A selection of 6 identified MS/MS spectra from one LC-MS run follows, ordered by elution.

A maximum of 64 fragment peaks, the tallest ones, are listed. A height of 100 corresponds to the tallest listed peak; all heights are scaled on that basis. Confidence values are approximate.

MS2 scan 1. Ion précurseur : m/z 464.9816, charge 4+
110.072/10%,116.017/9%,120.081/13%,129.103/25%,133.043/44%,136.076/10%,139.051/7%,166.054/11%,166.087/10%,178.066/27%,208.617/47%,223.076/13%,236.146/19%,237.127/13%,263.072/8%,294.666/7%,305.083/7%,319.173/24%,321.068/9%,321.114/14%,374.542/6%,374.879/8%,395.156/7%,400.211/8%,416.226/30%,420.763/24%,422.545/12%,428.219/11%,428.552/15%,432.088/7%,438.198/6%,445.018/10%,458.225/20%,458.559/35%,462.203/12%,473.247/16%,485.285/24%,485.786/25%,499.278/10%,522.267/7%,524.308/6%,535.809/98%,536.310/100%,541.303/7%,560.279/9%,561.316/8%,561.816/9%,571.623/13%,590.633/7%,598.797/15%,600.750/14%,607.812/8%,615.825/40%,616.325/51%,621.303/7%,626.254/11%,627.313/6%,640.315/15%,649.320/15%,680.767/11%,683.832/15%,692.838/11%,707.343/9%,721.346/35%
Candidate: SGPRAFSSRSYTSGPGSR
Confidence: 90%
Theoretical neutral mass: 1855.8925 Da
Backbone bonds with an ion: 8 of 17
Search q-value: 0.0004
What each peak is:
110.072/10% n/a,116.017/9% n/a,120.081/13% imm. F,129.103/25% n/a,133.043/44% n/a,136.076/10% imm. Y,139.051/7% n/a,166.054/11% n/a,166.087/10% n/a,178.066/27% n/a,208.617/47% y4++,223.076/13% n/a,236.146/19% n/a,237.127/13% y5++,263.072/8% n/a,294.666/7% n/a,305.083/7% n/a,319.173/24% y3,321.068/9% n/a,321.114/14% n/a,374.542/6% n/a,374.879/8% n/a,395.156/7% n/a,400.211/8% n/a,416.226/30% y4,420.763/24% n/a,422.545/12% n/a,428.219/11% n/a,428.552/15% n/a,432.088/7% n/a,438.198/6% n/a,445.018/10% n/a,458.225/20% n/a,458.559/35% n/a,462.203/12% n/a,473.247/16% y5,485.285/24% n/a,485.786/25% n/a,499.278/10% n/a,522.267/7% n/a,524.308/6% n/a,535.809/98% n/a,536.310/100% n/a,541.303/7% n/a,560.279/9% y6,561.316/8% n/a,561.816/9% n/a,571.623/13% y16+++,590.633/7% y17+++,598.797/15% b11++,600.750/14% n/a,607.812/8% n/a,615.825/40% n/a,616.325/51% b6,621.303/7% y12++,626.254/11% n/a,627.313/6% n/a,640.315/15% b12-H2O++,649.320/15% b12++,680.767/11% n/a,683.832/15% b13-H2O++,692.838/11% b13++,707.343/9% n/a,721.346/35% b14++

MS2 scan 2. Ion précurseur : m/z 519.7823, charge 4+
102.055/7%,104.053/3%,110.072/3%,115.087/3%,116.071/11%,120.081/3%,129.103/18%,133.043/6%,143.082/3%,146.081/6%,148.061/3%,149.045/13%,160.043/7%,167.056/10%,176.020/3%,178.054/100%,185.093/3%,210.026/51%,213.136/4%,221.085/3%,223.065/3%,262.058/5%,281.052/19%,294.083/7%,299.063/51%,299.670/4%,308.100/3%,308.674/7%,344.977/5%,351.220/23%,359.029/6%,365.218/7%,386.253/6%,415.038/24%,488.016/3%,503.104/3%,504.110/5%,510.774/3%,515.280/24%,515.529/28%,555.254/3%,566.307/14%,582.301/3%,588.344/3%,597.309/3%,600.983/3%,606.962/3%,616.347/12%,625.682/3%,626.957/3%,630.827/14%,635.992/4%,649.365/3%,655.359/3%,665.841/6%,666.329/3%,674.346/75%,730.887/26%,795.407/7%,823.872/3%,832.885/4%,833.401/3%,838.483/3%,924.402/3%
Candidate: RTKTEISEMNRNISRLQ
Confidence: 90%
Theoretical neutral mass: 2075.0906 Da
Backbone bonds with an ion: 6 of 16
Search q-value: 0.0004
What each peak is:
102.055/7% imm. E,104.053/3% imm. M,110.072/3% n/a,115.087/3% n/a,116.071/11% n/a,120.081/3% n/a,129.103/18% n/a,133.043/6% n/a,143.082/3% n/a,146.081/6% n/a,148.061/3% n/a,149.045/13% n/a,160.043/7% n/a,167.056/10% n/a,176.020/3% n/a,178.054/100% n/a,185.093/3% n/a,210.026/51% n/a,213.136/4% n/a,221.085/3% n/a,223.065/3% n/a,262.058/5% n/a,281.052/19% n/a,294.083/7% n/a,299.063/51% n/a,299.670/4% b5-H2O++,308.100/3% n/a,308.674/7% b5++,344.977/5% n/a,351.220/23% n/a,359.029/6% n/a,365.218/7% b6++,386.253/6% b3,415.038/24% n/a,488.016/3% n/a,503.104/3% n/a,504.110/5% n/a,510.774/3% n/a,515.280/24% prec-H2O++++,515.529/28% prec-NH3++++,555.254/3% n/a,566.307/14% y9++,582.301/3% n/a,588.344/3% a5,597.309/3% n/a,600.983/3% n/a,606.962/3% n/a,616.347/12% b5,625.682/3% n/a,626.957/3% n/a,630.827/14% y10++,635.992/4% n/a,649.365/3% n/a,655.359/3% n/a,665.841/6% y11-NH3++,666.329/3% n/a,674.346/75% y11++,730.887/26% y12++,795.407/7% y13++,823.872/3% n/a,832.885/4% n/a,833.401/3% n/a,838.483/3% n/a,924.402/3% n/a

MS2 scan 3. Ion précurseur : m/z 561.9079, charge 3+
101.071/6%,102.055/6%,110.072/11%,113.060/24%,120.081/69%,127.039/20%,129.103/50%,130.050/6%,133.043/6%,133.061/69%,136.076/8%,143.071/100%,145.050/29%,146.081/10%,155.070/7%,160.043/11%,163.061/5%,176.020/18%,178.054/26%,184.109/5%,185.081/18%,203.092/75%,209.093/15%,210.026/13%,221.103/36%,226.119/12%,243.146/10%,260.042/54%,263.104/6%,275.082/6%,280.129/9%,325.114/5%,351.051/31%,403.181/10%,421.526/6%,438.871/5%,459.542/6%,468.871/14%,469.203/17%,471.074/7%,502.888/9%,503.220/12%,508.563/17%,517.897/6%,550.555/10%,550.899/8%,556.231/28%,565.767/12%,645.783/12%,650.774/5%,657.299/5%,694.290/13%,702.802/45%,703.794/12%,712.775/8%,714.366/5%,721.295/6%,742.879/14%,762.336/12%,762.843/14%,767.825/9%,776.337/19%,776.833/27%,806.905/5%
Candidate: NKC(+57.02)WKFEHC(+57.02)NFN
Confidence: 85%
Theoretical neutral mass: 1682.7082 Da
Backbone bonds with an ion: 6 of 11
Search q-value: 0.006
What each peak is:
101.071/6% n/a,102.055/6% imm. E,110.072/11% imm. H,113.060/24% n/a,120.081/69% imm. F,127.039/20% n/a,129.103/50% n/a,130.050/6% n/a,133.043/6% imm. C(cam),133.061/69% y1,136.076/8% n/a,143.071/100% n/a,145.050/29% n/a,146.081/10% n/a,155.070/7% n/a,160.043/11% n/a,163.061/5% n/a,176.020/18% n/a,178.054/26% n/a,184.109/5% n/a,185.081/18% n/a,203.092/75% n/a,209.093/15% n/a,210.026/13% n/a,221.103/36% n/a,226.119/12% b2-NH3,243.146/10% b2,260.042/54% n/a,263.104/6% y2-NH3,275.082/6% n/a,280.129/9% y2,325.114/5% n/a,351.051/31% n/a,403.181/10% b3,421.526/6% n/a,438.871/5% n/a,459.542/6% n/a,468.871/14% n/a,469.203/17% n/a,471.074/7% n/a,502.888/9% n/a,503.220/12% n/a,508.563/17% n/a,517.897/6% n/a,550.555/10% n/a,550.899/8% n/a,556.231/28% prec-NH3+++,565.767/12% b8++,645.783/12% b9++,650.774/5% n/a,657.299/5% n/a,694.290/13% b10-NH3++,702.802/45% b10++,703.794/12% n/a,712.775/8% y10-NH3++,714.366/5% n/a,721.295/6% y10++,742.879/14% n/a,762.336/12% n/a,762.843/14% n/a,767.825/9% b11-NH3++,776.337/19% b11++,776.833/27% y11-NH3++,806.905/5% n/a

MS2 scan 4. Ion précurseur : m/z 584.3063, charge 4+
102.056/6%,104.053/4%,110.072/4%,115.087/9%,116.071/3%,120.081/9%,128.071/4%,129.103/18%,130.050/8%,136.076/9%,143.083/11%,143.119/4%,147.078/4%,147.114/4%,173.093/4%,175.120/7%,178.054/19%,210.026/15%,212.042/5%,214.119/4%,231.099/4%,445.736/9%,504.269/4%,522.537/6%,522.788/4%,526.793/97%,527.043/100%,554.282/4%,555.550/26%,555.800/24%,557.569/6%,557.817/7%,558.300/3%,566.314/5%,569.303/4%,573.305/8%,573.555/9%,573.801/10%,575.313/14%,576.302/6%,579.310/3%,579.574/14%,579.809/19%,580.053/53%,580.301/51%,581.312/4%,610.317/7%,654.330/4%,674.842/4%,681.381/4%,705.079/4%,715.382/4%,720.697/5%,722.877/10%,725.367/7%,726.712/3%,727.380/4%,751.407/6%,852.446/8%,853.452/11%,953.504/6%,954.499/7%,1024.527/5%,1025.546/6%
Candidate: DDLRRTKTEISEMNRNISR
Confidence: 90%
Theoretical neutral mass: 2333.1870 Da
Backbone bonds with an ion: 7 of 18
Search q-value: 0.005
What each peak is:
102.056/6% imm. E,104.053/4% imm. M,110.072/4% n/a,115.087/9% n/a,116.071/3% n/a,120.081/9% n/a,128.071/4% n/a,129.103/18% n/a,130.050/8% n/a,136.076/9% n/a,143.083/11% n/a,143.119/4% n/a,147.078/4% n/a,147.114/4% n/a,173.093/4% n/a,175.120/7% y1,178.054/19% n/a,210.026/15% n/a,212.042/5% n/a,214.119/4% n/a,231.099/4% n/a,445.736/9% y7++,504.269/4% n/a,522.537/6% n/a,522.788/4% n/a,526.793/97% y17++++,527.043/100% y17++++ M+1,554.282/4% n/a,555.550/26% y18++++,555.800/24% y18++++ M+1,557.569/6% n/a,557.817/7% n/a,558.300/3% b9++,566.314/5% n/a,569.303/4% n/a,573.305/8% n/a,573.555/9% n/a,573.801/10% n/a,575.313/14% n/a,576.302/6% n/a,579.310/3% n/a,579.574/14% n/a,579.809/19% prec-H2O++++,580.053/53% prec-NH3++++,580.301/51% prec-NH3++++ M+1,581.312/4% n/a,610.317/7% y10++,654.330/4% n/a,674.842/4% y11++,681.381/4% n/a,705.079/4% n/a,715.382/4% n/a,720.697/5% b18+++,722.877/10% b12++,725.367/7% y12++,726.712/3% n/a,727.380/4% n/a,751.407/6% n/a,852.446/8% n/a,853.452/11% n/a,953.504/6% n/a,954.499/7% n/a,1024.527/5% n/a,1025.546/6% n/a

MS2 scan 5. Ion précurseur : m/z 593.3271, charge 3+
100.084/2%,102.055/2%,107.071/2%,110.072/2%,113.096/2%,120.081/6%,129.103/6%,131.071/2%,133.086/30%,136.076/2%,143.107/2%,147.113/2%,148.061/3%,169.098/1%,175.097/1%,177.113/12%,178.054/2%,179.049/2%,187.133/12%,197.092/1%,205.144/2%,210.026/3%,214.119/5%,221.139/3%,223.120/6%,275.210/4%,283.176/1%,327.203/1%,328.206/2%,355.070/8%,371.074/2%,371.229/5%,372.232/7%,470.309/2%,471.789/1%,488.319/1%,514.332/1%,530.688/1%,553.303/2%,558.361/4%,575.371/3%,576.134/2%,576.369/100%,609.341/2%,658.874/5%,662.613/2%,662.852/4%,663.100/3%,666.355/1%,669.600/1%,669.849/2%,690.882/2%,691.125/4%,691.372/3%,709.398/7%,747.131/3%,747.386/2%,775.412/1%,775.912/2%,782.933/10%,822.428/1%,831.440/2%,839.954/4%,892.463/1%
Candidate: VNFTVDQIRAIMDKK
Confidence: 90%
Theoretical neutral mass: 1776.9556 Da
Backbone bonds with an ion: 7 of 14
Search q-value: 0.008
What each peak is:
100.084/2% n/a,102.055/2% n/a,107.071/2% n/a,110.072/2% n/a,113.096/2% n/a,120.081/6% imm. F,129.103/6% y1-H2O,131.071/2% n/a,133.086/30% n/a,136.076/2% n/a,143.107/2% n/a,147.113/2% y1,148.061/3% n/a,169.098/1% n/a,175.097/1% n/a,177.113/12% n/a,178.054/2% n/a,179.049/2% n/a,187.133/12% n/a,197.092/1% b2-NH3,205.144/2% n/a,210.026/3% n/a,214.119/5% b2,221.139/3% n/a,223.120/6% n/a,275.210/4% y2,283.176/1% n/a,327.203/1% n/a,328.206/2% n/a,355.070/8% n/a,371.074/2% n/a,371.229/5% n/a,372.232/7% n/a,470.309/2% n/a,471.789/1% n/a,488.319/1% n/a,514.332/1% n/a,530.688/1% n/a,553.303/2% n/a,558.361/4% n/a,575.371/3% n/a,576.134/2% n/a,576.369/100% n/a,609.341/2% y10++,658.874/5% y11++,662.613/2% n/a,662.852/4% n/a,663.100/3% n/a,666.355/1% n/a,669.600/1% n/a,669.849/2% n/a,690.882/2% n/a,691.125/4% n/a,691.372/3% n/a,709.398/7% y12++,747.131/3% n/a,747.386/2% n/a,775.412/1% n/a,775.912/2% n/a,782.933/10% y13++,822.428/1% n/a,831.440/2% y14-NH3++,839.954/4% y14++,892.463/1% n/a

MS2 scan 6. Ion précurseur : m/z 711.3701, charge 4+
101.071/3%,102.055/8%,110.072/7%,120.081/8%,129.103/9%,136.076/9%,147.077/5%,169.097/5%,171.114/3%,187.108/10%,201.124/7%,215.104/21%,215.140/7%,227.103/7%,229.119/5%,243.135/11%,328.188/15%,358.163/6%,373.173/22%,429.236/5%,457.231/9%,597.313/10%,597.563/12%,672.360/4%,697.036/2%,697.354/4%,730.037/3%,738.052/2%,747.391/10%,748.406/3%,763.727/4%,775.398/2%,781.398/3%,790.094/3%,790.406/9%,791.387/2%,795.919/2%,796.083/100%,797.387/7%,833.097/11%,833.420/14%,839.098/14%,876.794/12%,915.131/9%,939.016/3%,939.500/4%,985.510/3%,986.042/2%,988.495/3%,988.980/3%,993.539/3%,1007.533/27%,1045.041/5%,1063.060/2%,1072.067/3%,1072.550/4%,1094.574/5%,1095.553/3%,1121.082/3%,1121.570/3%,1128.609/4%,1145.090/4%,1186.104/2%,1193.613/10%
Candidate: VDLEPTVIDEVRTGTYRQLFHPEQ
Confidence: 90%
Theoretical neutral mass: 2841.4297 Da
Backbone bonds with an ion: 10 of 23
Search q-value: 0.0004
What each peak is:
101.071/3% imm. Q,102.055/8% imm. E,110.072/7% imm. H,120.081/8% imm. F,129.103/9% n/a,136.076/9% imm. Y,147.077/5% y1,169.097/5% n/a,171.114/3% n/a,187.108/10% a2,201.124/7% internal-TV,215.104/21% b2,215.140/7% internal-LE-CO,227.103/7% internal-EP,229.119/5% internal-DL,243.135/11% internal-LE,328.188/15% b3,358.163/6% internal-DLE,373.173/22% y3,429.236/5% a4,457.231/9% b4,597.313/10% n/a,597.563/12% n/a,672.360/4% n/a,697.036/2% n/a,697.354/4% n/a,730.037/3% y18+++,738.052/2% n/a,747.391/10% n/a,748.406/3% n/a,763.727/4% y19+++,775.398/2% n/a,781.398/3% n/a,790.094/3% n/a,790.406/9% n/a,791.387/2% n/a,795.919/2% n/a,796.083/100% y20+++,797.387/7% n/a,833.097/11% n/a,833.420/14% n/a,839.098/14% y21+++,876.794/12% y22+++,915.131/9% y23+++,939.016/3% n/a,939.500/4% n/a,985.510/3% n/a,986.042/2% n/a,988.495/3% y16++,988.980/3% n/a,993.539/3% n/a,1007.533/27% n/a,1045.041/5% y17++,1063.060/2% n/a,1072.067/3% n/a,1072.550/4% n/a,1094.574/5% y18++,1095.553/3% n/a,1121.082/3% n/a,1121.570/3% n/a,1128.609/4% n/a,1145.090/4% y19++,1186.104/2% n/a,1193.613/10% y20++

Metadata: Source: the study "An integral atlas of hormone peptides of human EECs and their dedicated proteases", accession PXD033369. Organism: Homo sapiens. Sample details: genotype: wild type. Peptides analyzed as is, no protease digest. Instrument = Orbitrap Exploris 480.